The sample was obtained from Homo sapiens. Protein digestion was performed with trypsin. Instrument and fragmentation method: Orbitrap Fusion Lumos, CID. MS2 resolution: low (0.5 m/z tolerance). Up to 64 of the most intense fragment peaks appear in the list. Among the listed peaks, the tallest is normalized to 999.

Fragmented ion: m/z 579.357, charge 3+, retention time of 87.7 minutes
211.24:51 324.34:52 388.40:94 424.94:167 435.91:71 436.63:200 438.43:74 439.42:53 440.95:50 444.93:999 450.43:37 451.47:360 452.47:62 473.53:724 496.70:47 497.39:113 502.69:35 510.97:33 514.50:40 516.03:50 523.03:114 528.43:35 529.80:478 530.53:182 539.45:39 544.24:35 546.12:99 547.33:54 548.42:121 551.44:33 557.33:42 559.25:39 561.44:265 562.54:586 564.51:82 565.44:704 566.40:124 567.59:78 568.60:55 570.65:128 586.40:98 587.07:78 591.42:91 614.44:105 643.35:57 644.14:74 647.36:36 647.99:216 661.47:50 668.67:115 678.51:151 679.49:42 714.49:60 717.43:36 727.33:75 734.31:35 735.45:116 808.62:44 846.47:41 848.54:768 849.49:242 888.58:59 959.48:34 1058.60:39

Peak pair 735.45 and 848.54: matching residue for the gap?
The peaks are 113.09 apart, matching leucine or isoleucine (L/I) with residue mass 113.08.

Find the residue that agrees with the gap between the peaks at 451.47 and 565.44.
Between the peaks lies a gap of 113.97, matching asparagine (N), for which the residue mass is 114.04.

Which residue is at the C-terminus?
Lysine, written K.

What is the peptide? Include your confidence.
[TMTpro]-APDFLPLLNK[TMTpro]
How sure: confident, 99%

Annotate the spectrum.
- 451.47: y1+ +K[TMTpro]
- 565.44: y2+ +N
- 678.51: y3+ +L
- 888.58: y5+ +PL
- 444.93: y5++
- 735.45: b4+
- 848.54: b5+ +L
- 424.94: b5++
- 473.53: b6++ +P
- 1058.60: b7+ +L
- 529.80: b7++
- 586.40: b8++ +L
- 548.42: y2-NH3+
- 661.47: y3-NH3+
- 717.43: b4-H2O+
- 452.47: y1+ isotope
- 566.40: y2+ isotope
- 679.49: y3+ isotope
- 849.49: b5+ isotope

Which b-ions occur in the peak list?
b4, b5, b6, b7 and b8.